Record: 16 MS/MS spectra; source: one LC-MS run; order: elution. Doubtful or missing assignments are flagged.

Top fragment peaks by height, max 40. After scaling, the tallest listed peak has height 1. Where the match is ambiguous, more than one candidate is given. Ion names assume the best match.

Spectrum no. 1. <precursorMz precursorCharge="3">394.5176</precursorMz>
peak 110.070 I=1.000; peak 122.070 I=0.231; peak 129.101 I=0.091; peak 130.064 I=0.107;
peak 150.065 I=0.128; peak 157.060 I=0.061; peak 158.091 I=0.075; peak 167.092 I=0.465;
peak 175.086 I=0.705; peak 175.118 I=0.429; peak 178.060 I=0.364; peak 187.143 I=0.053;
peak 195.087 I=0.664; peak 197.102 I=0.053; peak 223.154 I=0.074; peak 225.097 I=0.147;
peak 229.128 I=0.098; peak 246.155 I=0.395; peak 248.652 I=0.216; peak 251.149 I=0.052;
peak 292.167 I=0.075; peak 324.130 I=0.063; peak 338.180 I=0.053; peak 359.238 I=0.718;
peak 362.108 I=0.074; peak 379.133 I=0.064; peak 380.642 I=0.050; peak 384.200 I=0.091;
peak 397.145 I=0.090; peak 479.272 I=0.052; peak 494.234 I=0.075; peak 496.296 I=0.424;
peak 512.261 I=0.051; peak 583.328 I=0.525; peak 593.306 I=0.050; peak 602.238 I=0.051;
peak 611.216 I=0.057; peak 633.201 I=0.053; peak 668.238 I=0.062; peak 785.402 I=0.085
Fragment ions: {"175.118": "y1", "246.155": "y2", "359.238": "y3", "496.296": "y4", "248.652": "y4^2", "583.328": "y5", "292.167": "y5^2", "785.402": "y6", "494.234": "y8^2", "195.087": "b2", "397.145": "b4", "158.091": "y1-17", "229.128": "y2-17", "479.272": "y4-17", "384.200": "y6-18^2", "379.133": "b4-18", "668.238": "b6-18", "167.092": "a2", "197.102": "HS-28 internal", "223.154": "HI-28 internal", "225.097": "HS internal", "251.149": "HI internal", "338.180": "SHI internal", "110.070": "imm(H)"}
Matches:
  GHSDW(+15.99)SHIAR - 90%
Precursor mass error: -5.4 ppm; Intensity explained: 73%; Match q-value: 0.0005; Taxon: Flavobacterium johnsoniae

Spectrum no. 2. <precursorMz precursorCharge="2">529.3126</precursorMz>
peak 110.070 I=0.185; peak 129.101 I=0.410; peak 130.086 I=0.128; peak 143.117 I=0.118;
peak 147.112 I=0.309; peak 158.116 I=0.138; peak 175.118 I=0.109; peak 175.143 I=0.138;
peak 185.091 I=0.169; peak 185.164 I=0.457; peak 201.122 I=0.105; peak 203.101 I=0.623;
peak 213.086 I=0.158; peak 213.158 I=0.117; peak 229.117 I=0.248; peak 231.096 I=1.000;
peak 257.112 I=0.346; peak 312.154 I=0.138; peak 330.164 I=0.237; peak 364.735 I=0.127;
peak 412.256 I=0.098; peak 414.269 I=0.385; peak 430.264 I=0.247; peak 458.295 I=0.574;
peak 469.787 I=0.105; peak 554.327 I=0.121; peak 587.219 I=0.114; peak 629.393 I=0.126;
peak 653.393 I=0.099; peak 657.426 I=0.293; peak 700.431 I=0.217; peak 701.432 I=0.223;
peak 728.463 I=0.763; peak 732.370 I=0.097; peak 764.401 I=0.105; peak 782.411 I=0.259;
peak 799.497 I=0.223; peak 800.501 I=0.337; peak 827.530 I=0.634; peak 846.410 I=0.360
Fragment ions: {"147.112": "y1", "430.264": "y4", "657.426": "y6", "728.463": "y7", "364.735": "y7^2", "827.530": "y8", "414.269": "y8^2", "231.096": "b2", "330.164": "b3", "129.101": "y1-18", "130.086": "y1-17", "412.256": "y4-18", "469.787": "y9-18^2", "213.086": "b2-18", "312.154": "b3-18", "203.101": "a2", "185.091": "PS internal", "201.122": "EV-28 internal", "229.117": "EV internal"}
Matches:
  TEVAAK(+28.03)PSVK - 85%
  other - 15%
Precursor mass error: -6.9 ppm; Intensity explained: 58%; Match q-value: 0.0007; Taxon: Flavobacterium johnsoniae

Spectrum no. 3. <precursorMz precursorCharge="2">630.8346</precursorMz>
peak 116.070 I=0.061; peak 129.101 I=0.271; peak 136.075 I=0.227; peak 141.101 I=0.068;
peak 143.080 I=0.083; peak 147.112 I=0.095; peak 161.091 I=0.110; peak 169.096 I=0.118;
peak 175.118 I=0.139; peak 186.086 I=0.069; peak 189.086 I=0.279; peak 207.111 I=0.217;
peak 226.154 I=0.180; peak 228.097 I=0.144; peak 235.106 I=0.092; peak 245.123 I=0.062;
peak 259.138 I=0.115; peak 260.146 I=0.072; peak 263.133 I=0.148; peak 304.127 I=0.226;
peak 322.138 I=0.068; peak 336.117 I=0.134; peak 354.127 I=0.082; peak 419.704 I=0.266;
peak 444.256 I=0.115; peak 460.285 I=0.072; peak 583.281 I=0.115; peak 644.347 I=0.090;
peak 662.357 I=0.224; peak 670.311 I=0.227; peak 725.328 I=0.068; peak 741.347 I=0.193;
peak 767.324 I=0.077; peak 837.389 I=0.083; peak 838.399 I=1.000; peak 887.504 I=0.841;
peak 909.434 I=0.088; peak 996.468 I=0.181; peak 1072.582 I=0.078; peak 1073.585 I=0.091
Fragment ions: {"175.118": "y1", "460.285": "y4", "662.357": "y5", "887.504": "y7", "444.256": "y7^2", "1072.582": "y9", "189.086": "b2", "259.138": "y2-17", "644.347": "y5-18", "228.097": "b3-18", "161.091": "a2", "1073.585": "y9 13C"}
Matches:
  STGQPKW(+15.99)IATR - 90%
Precursor mass error: -6.0 ppm; Intensity explained: 33%; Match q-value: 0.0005; Taxon: Flavobacterium johnsoniae

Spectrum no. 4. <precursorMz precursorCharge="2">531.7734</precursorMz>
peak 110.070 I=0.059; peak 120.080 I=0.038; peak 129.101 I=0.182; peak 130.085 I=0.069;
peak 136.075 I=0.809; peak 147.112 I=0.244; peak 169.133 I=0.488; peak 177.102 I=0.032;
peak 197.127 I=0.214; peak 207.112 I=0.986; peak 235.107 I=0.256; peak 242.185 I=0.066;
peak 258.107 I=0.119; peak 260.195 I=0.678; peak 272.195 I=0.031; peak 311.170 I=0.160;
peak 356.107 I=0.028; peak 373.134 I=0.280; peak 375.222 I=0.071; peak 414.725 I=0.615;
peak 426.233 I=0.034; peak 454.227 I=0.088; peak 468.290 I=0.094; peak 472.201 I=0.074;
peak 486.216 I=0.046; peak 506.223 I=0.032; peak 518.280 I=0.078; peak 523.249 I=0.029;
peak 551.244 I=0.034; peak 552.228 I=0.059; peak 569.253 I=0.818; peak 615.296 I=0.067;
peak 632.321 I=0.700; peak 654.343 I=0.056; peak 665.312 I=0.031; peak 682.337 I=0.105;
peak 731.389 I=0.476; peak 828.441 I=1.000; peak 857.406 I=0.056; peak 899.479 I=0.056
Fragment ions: {"147.112": "y1", "260.195": "y2", "375.222": "y3", "518.280": "y4", "632.321": "y5", "731.389": "y6", "828.441": "y7", "414.725": "y7^2", "899.479": "y8", "235.107": "b2", "129.101": "y1-18", "130.085": "y1-17", "242.185": "y2-18", "615.296": "y5-17", "207.112": "a2", "169.133": "PV-28 internal", "197.127": "PV internal", "258.107": "NE(+14.02) internal", "311.170": "PVN internal", "373.134": "NE(+14.02)D internal", "454.227": "PVNE(+14.02) internal", "472.201": "VNE(+14.02)D internal", "486.216": "NE(+14.02)DI internal", "569.253": "PVNE(+14.02)D internal", "682.337": "PVNE(+14.02)DI internal", "136.075": "imm(Y)"}
Matches:
  YAPVNE(+14.02)DIK - 90%
Precursor mass error: -6.7 ppm; Intensity explained: 93%; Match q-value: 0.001; Taxon: Flavobacterium johnsoniae

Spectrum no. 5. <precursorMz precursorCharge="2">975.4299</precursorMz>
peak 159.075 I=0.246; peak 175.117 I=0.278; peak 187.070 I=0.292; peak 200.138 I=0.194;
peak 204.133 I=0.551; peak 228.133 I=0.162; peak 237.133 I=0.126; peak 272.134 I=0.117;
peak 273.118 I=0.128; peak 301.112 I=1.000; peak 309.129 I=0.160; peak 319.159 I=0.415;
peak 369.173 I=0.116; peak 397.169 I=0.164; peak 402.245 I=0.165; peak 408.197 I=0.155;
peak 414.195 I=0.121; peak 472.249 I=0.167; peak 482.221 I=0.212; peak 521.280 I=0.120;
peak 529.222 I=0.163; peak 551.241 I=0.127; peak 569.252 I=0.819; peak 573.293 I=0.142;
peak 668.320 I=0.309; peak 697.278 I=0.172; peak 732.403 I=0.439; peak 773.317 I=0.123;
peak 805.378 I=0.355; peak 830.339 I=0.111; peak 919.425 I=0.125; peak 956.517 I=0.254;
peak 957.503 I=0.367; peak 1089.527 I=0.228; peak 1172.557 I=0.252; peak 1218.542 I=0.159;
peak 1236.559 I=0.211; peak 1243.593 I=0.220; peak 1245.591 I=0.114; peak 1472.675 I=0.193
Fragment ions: {"204.133": "y2", "319.159": "y3", "482.221": "y4", "569.252": "y5", "668.320": "y6", "805.378": "y7", "919.425": "y8", "1089.527": "y10", "1236.559": "y11", "187.070": "b2", "301.112": "b3", "414.195": "b4", "529.222": "b5", "551.241": "y5-18", "1172.557": "y11-64", "1218.542": "y11-18", "1243.593": "y12-64", "1472.675": "y14-64", "397.169": "b4-17", "697.278": "b7-17", "159.075": "a2", "273.118": "a3", "200.138": "NL-28 internal", "228.133": "NL internal", "237.133": "HV internal", "309.129": "GNH internal", "408.197": "GNHV internal"}
Matches:
  N(+0.98)ANLDNAM(+15.99)IGNHVSYDGK - 90%
Precursor mass error: -6.8 ppm; Intensity explained: 74%; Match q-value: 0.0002; Taxon: Flavobacterium johnsoniae

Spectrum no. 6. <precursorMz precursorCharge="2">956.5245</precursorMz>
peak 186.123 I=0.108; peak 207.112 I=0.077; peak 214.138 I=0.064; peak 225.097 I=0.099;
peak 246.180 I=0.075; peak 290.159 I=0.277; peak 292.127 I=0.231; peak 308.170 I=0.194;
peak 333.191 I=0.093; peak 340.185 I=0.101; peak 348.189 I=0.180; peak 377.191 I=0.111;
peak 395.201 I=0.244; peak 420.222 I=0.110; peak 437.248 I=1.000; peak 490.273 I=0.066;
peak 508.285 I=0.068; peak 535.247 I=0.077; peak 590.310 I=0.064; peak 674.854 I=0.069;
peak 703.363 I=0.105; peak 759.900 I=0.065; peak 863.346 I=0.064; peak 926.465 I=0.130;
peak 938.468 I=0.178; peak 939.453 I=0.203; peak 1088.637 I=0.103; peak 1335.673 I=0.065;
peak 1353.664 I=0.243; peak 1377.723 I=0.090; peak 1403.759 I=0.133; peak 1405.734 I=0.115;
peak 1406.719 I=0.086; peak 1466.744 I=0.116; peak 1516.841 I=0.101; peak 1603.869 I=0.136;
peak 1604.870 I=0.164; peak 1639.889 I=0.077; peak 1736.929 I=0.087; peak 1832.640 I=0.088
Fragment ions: {"246.180": "y2", "1088.637": "y9", "1403.759": "y11", "1516.841": "y12", "1603.869": "y13", "308.170": "b3", "395.201": "b4", "508.285": "b5", "590.310": "b10^2", "1405.734": "b12", "703.363": "b12^2", "759.900": "b13^2", "290.159": "b3-18", "377.191": "b4-18", "490.273": "b5-18", "1377.723": "a12", "340.185": "LPE internal", "1604.870": "y13 13C"}
Matches:
  GIHSLWESRLPELFVK picked at isotope +1 - 99%
Intensity explained: 39%; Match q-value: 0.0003; Taxon: Flavobacterium johnsoniae

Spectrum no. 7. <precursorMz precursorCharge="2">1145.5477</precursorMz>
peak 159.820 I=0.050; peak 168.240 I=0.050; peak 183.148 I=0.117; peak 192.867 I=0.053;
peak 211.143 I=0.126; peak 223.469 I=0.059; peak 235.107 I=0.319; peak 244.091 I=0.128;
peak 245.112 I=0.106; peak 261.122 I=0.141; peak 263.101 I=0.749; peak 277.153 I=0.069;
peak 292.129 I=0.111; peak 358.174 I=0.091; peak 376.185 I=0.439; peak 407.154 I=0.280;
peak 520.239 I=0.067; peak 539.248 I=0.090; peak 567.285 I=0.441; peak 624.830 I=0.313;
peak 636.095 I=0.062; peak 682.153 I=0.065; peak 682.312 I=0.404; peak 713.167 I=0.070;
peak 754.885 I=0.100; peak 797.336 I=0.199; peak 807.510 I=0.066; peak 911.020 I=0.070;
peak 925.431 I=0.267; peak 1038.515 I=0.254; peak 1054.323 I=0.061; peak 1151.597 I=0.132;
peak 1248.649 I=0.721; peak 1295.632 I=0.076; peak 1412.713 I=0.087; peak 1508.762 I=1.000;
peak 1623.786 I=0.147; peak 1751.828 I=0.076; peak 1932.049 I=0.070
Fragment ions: {"567.285": "y4", "682.312": "y5", "797.336": "y6", "925.431": "y7", "1038.515": "y8", "1151.597": "y9", "1248.649": "y10", "624.830": "y10^2", "1508.762": "y12", "754.885": "y12^2", "1623.786": "y13", "263.101": "b2", "376.185": "b3", "539.248": "b4", "358.174": "b3-18", "235.107": "a2", "183.148": "PI-28 internal", "211.143": "PI internal", "244.091": "QD internal", "261.122": "PY internal", "277.153": "IY internal", "292.129": "YQ internal", "407.154": "YQD internal", "520.239": "IYQD internal"}
Matches:
  DFIYQDPYPILKDDTQYR - 99%
Precursor mass error: -6.3 ppm; Intensity explained: 87%; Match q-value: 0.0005; Taxon: Flavobacterium johnsoniae; Termini: one end was not made by the enzyme

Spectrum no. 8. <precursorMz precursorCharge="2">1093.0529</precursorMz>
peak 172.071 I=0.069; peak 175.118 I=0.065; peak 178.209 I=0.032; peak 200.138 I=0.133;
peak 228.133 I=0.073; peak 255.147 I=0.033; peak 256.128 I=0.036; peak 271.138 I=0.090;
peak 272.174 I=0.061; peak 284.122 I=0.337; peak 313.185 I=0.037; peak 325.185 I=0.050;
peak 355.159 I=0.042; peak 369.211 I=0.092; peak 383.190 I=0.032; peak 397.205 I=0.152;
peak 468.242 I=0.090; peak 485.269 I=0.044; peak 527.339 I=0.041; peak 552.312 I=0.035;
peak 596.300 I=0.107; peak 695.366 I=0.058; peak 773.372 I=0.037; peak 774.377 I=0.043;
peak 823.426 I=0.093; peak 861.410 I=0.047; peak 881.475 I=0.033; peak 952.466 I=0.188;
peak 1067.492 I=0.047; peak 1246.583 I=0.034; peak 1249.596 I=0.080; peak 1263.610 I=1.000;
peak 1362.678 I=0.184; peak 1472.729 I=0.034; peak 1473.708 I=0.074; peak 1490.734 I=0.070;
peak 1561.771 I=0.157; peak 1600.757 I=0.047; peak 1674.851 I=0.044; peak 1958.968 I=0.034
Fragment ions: {"175.118": "y1", "552.312": "y4", "952.466": "y7", "1067.492": "y8", "1263.610": "y10", "1561.771": "y13", "1674.851": "y14", "228.133": "b2", "325.185": "b3", "695.366": "b7", "823.426": "b8", "1362.678": "b13", "1490.734": "b14", "1246.583": "y10-17", "1472.729": "b14-18", "1473.708": "b14-17", "200.138": "a2", "284.122": "PGE internal", "313.185": "IAQ internal", "397.205": "LPGE internal", "468.242": "PGEIA internal", "596.300": "PGEIAQ internal"}
Matches:
  NLPGEIAQVPVDEQE(+14.02)TYLR - 45%
  NLPGEIAQVPVDE(+14.02)QETYLR - 40%
Positional isomers that this scan does not fully resolve.
Taxon: Flavobacterium johnsoniae

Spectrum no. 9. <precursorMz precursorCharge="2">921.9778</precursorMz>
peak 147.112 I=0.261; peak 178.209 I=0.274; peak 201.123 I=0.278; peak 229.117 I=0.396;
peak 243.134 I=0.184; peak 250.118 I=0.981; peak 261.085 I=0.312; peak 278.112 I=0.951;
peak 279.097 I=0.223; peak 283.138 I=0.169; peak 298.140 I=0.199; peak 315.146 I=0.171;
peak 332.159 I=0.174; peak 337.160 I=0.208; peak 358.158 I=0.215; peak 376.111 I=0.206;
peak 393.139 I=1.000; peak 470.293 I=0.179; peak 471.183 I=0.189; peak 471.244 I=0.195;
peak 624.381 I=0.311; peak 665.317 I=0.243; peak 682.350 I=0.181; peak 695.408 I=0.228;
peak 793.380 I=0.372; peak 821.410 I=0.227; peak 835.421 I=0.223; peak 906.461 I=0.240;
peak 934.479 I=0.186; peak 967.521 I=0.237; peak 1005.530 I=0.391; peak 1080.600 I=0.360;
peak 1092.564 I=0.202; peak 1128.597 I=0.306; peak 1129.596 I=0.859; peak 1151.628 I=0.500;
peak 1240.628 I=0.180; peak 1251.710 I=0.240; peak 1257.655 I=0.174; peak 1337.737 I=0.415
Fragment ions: {"147.112": "y1", "624.381": "y5", "967.521": "y8", "1080.600": "y9", "1151.628": "y10", "1337.737": "y12", "278.112": "b2", "393.139": "b3", "470.293": "y4-17", "261.085": "b2-17", "376.111": "b3-17", "250.118": "a2", "201.123": "LS internal", "229.117": "DL internal", "279.097": "YD internal", "337.160": "AHQ internal"}
Matches:
  NYDLSVALE(+14.02)EAHQLVK - 45%
  NYDLSVALEE(+14.02)AHQLVK - 45%
Positional isomers that this scan does not fully resolve.
Taxon: Flavobacterium johnsoniae

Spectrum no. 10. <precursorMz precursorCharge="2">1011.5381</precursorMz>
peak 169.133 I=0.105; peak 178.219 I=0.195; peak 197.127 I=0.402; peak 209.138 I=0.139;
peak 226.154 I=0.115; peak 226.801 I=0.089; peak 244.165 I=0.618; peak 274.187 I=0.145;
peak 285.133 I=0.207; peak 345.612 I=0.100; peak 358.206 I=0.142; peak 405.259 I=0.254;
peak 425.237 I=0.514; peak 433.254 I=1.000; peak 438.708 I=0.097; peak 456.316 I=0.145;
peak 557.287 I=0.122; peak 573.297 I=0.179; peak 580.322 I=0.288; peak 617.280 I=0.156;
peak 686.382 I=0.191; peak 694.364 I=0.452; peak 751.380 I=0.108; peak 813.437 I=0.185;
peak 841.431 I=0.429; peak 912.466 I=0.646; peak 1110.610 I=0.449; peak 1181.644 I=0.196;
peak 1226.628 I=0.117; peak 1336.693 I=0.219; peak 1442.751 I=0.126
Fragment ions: {"244.165": "y2", "358.206": "y3", "573.297": "y5", "686.382": "y6", "1110.610": "y10", "1181.644": "y11", "1442.751": "y13", "197.127": "b2", "433.254": "b4", "580.322": "b5", "694.364": "b6", "841.431": "b7", "912.466": "b8", "1336.693": "b12", "226.154": "y2-18", "169.133": "a2", "405.259": "a4", "813.437": "a7", "285.133": "HF internal", "425.237": "PVLD internal"}
Matches:
  (+26.02)-IGVHFNFAPVLDINTNPK - 90%
Precursor mass error: -5.8 ppm; Intensity explained: 83%; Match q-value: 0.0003; Taxon: Flavobacterium johnsoniae

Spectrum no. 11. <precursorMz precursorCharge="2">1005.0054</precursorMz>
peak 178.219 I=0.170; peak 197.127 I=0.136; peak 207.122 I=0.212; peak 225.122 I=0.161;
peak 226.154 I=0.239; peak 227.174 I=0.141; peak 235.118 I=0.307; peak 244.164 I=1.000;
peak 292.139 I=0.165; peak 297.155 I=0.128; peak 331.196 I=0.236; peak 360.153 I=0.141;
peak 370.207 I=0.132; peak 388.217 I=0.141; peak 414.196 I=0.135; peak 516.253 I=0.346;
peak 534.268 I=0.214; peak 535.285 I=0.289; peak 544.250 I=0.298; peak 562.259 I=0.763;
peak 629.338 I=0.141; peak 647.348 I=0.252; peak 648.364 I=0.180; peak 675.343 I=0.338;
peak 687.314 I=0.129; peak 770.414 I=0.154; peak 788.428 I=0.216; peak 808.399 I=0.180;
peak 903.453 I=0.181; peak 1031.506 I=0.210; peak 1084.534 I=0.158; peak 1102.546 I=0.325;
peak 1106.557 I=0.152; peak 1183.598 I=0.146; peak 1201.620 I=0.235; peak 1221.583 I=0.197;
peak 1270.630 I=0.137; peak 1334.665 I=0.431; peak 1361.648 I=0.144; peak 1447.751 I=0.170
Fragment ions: {"244.164": "y2", "331.196": "y3", "388.217": "y4", "535.285": "y5", "648.364": "y6", "808.399": "y7", "1106.557": "y10", "1221.583": "y11", "1334.665": "y12", "1447.751": "y13", "562.259": "b5", "675.343": "b6", "788.428": "b7", "903.453": "b8", "1031.506": "b9", "516.253": "b9^2", "1102.546": "b10", "1201.620": "b11", "1361.648": "b12", "226.154": "y2-18", "370.207": "y4-18", "544.250": "b5-18", "770.414": "b7-18", "1084.534": "b10-18", "1183.598": "b11-18", "534.268": "a5", "647.348": "a6", "207.122": "PH-28 internal", "227.174": "II internal", "235.118": "PH internal", "292.139": "GPH internal", "414.196": "DQAV internal"}
Matches:
  (+42.01)-DLGPHIIDQAVC(+57.02)LFGSPK - 80%
  other - 20%

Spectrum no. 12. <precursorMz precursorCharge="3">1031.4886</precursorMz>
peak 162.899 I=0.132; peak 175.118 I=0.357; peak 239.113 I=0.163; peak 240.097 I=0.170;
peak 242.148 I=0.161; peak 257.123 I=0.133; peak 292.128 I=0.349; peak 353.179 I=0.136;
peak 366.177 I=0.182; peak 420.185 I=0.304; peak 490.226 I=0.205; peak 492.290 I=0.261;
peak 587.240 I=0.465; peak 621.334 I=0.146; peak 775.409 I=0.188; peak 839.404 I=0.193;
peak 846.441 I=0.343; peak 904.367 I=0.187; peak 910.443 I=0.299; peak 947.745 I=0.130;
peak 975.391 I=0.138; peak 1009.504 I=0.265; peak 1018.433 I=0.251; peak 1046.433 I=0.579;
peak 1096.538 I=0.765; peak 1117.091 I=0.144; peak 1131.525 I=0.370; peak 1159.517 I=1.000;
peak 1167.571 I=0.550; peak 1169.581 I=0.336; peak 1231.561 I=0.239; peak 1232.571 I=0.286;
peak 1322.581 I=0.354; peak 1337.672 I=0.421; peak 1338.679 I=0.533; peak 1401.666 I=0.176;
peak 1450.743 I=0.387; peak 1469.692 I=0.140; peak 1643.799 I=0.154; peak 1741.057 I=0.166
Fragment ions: {"175.118": "y1", "492.290": "y4", "621.334": "y5", "839.404": "y7", "910.443": "y8", "1231.561": "y11", "1401.666": "y13", "587.240": "b5", "904.367": "b8", "975.391": "b9", "1046.433": "b10", "1159.517": "b11", "1322.581": "b12", "775.409": "y7-64", "846.441": "y8-64", "1009.504": "y9-64", "1096.538": "y10-64", "1167.571": "y11-64", "1337.672": "y13-64", "1018.433": "a10", "1131.525": "a11", "242.148": "GLA internal", "420.185": "YQQ internal", "1232.571": "y11 13C", "1338.679": "y13-64 13C"}
Matches:
  AEDRN(+0.98)SETAALYQQLGLASYAAM(+15.99)EAFVR - 85%
  other - 15%
Precursor mass error: -3.8 ppm; Intensity explained: 75%; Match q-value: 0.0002; Taxon: Flavobacterium johnsoniae

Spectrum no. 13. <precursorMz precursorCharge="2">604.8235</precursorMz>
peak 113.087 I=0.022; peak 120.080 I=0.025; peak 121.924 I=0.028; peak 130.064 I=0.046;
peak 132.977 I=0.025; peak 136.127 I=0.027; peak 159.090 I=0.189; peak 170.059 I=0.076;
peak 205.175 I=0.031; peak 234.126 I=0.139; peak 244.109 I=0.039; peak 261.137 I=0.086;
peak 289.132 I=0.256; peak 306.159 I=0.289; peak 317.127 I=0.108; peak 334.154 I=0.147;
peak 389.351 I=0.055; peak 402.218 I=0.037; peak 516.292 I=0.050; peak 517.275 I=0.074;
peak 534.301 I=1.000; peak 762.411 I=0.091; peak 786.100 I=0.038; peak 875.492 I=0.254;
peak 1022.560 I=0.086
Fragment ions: {"534.301": "y4", "762.411": "y6", "875.492": "y7", "1022.560": "y8", "334.154": "b2", "516.292": "y4-18", "517.275": "y4-17", "306.159": "a2", "120.080": "imm(F)", "159.090": "imm(W)"}
Matches:
  WFLLDPSFR(+28.03) - 85%
  other - 15%
Precursor mass error: -5.4 ppm; Intensity explained: 69%; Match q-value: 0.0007; Taxon: Flavobacterium johnsoniae

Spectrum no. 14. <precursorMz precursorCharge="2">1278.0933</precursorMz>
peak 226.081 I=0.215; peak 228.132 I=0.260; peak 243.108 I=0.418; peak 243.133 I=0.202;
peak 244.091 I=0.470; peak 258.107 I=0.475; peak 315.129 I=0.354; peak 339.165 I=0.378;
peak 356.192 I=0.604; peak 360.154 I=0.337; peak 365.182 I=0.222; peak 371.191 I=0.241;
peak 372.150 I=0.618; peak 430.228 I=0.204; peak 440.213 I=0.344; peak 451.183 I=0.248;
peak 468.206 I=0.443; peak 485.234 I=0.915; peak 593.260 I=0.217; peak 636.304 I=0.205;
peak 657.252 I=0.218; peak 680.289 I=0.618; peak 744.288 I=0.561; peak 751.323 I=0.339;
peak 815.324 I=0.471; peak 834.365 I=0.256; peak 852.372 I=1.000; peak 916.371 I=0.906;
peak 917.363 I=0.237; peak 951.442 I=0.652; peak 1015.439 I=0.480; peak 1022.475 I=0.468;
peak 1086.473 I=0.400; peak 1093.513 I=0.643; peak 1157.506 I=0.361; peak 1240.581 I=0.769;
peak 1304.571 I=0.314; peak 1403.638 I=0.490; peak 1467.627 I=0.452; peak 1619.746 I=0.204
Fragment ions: {"365.182": "y3", "657.252": "y5", "744.288": "y6", "815.324": "y7", "916.371": "y8", "1015.439": "y9", "1086.473": "y10", "1157.506": "y11", "1304.571": "y12", "1467.627": "y13", "228.132": "b2", "356.192": "b3", "485.234": "b4", "430.228": "y4-64", "593.260": "y5-64", "680.289": "y6-64", "751.323": "y7-64", "852.372": "y8-64", "951.442": "y9-64", "1022.475": "y10-64", "1093.513": "y11-64", "1240.581": "y12-64", "1403.638": "y13-64", "339.165": "b3-17", "468.206": "b4-17", "243.108": "NQ internal", "243.133": "EI internal", "258.107": "QE internal", "371.191": "QEI internal", "372.150": "NQE internal"}
Matches:
  LNQEIFETLYFAAVTASM(+31.99)EM(+15.99)AK - 85%
  other - 15%
Precursor mass error: -9.8 ppm; Intensity explained: 83%; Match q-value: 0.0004; Taxon: Flavobacterium johnsoniae

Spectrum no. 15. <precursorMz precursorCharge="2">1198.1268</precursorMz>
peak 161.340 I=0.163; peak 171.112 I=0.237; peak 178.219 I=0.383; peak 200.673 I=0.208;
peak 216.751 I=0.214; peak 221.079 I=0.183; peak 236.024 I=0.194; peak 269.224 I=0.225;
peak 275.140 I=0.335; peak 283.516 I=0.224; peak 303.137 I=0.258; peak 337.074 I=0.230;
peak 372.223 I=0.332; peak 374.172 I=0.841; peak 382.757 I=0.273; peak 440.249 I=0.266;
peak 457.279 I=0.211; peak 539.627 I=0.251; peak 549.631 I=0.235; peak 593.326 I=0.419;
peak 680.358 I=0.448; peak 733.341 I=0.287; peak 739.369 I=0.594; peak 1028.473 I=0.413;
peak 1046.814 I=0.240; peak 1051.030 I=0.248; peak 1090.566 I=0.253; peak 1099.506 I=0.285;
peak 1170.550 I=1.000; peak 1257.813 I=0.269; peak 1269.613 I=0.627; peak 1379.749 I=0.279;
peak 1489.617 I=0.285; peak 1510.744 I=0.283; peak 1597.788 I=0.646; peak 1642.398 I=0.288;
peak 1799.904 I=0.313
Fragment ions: {"739.369": "y7", "1028.473": "y9", "1099.506": "y10", "1170.550": "y11", "1269.613": "y12", "1510.744": "y14", "1597.788": "y15"}
Matches:
  ILNSGLSISQLVAAAW(+31.99)ASASTFR - 40%
  other - 60%

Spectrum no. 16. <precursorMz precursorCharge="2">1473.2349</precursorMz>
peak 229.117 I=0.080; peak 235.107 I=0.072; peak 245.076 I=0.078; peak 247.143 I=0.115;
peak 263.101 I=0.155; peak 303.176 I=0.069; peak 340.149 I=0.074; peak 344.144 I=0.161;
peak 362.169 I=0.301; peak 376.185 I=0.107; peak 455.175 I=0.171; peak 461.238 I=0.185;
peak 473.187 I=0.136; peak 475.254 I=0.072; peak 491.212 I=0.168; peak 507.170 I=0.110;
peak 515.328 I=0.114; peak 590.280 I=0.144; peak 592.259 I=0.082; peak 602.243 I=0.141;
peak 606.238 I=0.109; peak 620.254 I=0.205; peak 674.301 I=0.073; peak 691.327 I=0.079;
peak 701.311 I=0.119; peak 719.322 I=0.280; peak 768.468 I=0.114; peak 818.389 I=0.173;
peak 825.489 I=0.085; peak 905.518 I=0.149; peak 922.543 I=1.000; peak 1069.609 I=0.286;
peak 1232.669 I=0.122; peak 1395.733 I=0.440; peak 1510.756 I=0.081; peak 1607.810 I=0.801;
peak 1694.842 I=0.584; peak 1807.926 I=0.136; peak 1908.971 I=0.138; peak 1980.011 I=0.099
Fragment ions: {"303.176": "y2", "515.328": "y4", "768.468": "y7", "825.489": "y8", "922.543": "y9", "1069.609": "y10", "1232.669": "y11", "1395.733": "y12", "1510.756": "y13", "1607.810": "y14", "1694.842": "y15", "1807.926": "y16", "1908.971": "y17", "1980.011": "y18", "245.076": "b2", "473.187": "b4", "620.254": "b5", "719.322": "b6", "818.389": "b7", "905.518": "y9-17", "340.149": "b3-18", "455.175": "b4-18", "602.243": "b5-18", "701.311": "b6-18", "592.259": "a5", "691.327": "a6", "229.117": "DI internal", "235.107": "DF-28 internal", "247.143": "FV internal", "263.101": "DF internal", "344.144": "DID internal", "362.169": "DFV internal", "376.185": "IDF internal", "461.238": "DFVV internal", "475.254": "IDFV internal", "491.212": "DIDF internal"}
Matches:
  EDIDFVVFATLSPDYYFPGPGVLVQR picked at isotope +1 - 99%
Intensity explained: 94%; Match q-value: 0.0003; Taxon: Flavobacterium johnsoniae

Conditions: The sample was taken from Flavobacterium johnsoniae UW101. Experimental condition: strain: UW101; material: soluble fraction; extract: SDS-PAGE gel bands, trypsin digest. enzyme=trypsin. Which instrument? Orbitrap Fusion Lumos.